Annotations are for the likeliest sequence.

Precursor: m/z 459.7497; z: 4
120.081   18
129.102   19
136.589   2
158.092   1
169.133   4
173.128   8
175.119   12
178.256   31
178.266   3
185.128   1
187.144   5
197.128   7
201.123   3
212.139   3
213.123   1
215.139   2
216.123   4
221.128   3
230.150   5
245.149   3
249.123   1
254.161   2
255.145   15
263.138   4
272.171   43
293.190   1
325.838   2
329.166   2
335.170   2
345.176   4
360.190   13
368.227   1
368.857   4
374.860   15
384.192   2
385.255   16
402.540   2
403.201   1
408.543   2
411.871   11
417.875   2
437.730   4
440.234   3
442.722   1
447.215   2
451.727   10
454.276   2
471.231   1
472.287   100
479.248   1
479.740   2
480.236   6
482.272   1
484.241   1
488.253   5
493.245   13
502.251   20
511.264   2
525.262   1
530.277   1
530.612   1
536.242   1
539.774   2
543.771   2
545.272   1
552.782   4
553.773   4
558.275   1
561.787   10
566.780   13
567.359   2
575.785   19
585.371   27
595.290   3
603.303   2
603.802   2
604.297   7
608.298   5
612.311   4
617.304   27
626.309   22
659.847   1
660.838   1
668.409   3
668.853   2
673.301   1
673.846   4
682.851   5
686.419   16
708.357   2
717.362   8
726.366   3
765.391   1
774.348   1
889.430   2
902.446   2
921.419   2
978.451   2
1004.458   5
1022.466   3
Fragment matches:
| m/z | ion |
|---|---|
| 175.12 | y1 +R |
| 272.17 | y2 +P |
| 136.59 | y2²⁺ |
| 385.26 | y3 +L |
| 472.29 | y4 +S |
| 585.37 | y5 +L |
| 293.19 | y5²⁺ |
| 686.42 | y6 +T |
| 230.15 | b2 +TK |
| 345.18 | b3 +D |
| 765.39 | b6 +TYR |
| 902.45 | b7 +H |
| 451.73 | b7²⁺ |
| 502.25 | b8²⁺ +T |
| 335.17 | b8³⁺ |
| 575.79 | b9²⁺ +F |
| 384.19 | b9³⁺ |
| 626.31 | b10²⁺ +T |
| 417.88 | b10³⁺ |
| 682.85 | b11²⁺ +L |
| 726.37 | b12²⁺ +S |
| 158.09 | y1-NH3 |
| 254.16 | y2-H2O |
| 255.15 | y2-NH3 |
| 368.23 | y3-NH3 |
| 454.28 | y4-H2O |
| 567.36 | y5-H2O |
| 668.41 | y6-H2O |
| 212.14 | b2-H2O |
| 213.12 | b2-NH3 |
| 442.72 | b7-H2O²⁺ |
| 493.25 | b8-H2O²⁺ |
| 566.78 | b9-H2O²⁺ |
| 617.30 | b10-H2O²⁺ |
| 673.85 | b11-H2O²⁺ |
| 717.36 | b12-H2O²⁺ |
| 173.13 | internal-LS-CO |
| 187.14 | internal-TL-CO |
| 197.13 | internal-TL-H2O |
| 201.12 | internal-LS |
| 215.14 | internal-TL |
| 221.13 | internal-TF-CO |
| 249.12 | internal-TF |
| 536.24 | internal-DTYR |
| 558.28 | internal-TYRH |
| 120.08 | imm F |
First choice: TKDTYRHTFTLSLPR
Confidence in the match: highly likely, 95%
Precursor mass error: +0.4 ppm
Matched intensity: 67%
Bonds covered: 11 of 14
Taxon: Homo sapiens

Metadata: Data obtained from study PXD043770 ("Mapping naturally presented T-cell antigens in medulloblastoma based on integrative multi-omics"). Sample origin: Homo sapiens. Recorded for this sample: material: brain tumor tissue; clinical group: medulloblastoma; extract: HLA class II immunoprecipitation (Tü39 and L243). Undigested sample; no protease applied. Mass spectrometer Orbitrap Fusion Lumos, fragmentation HCD.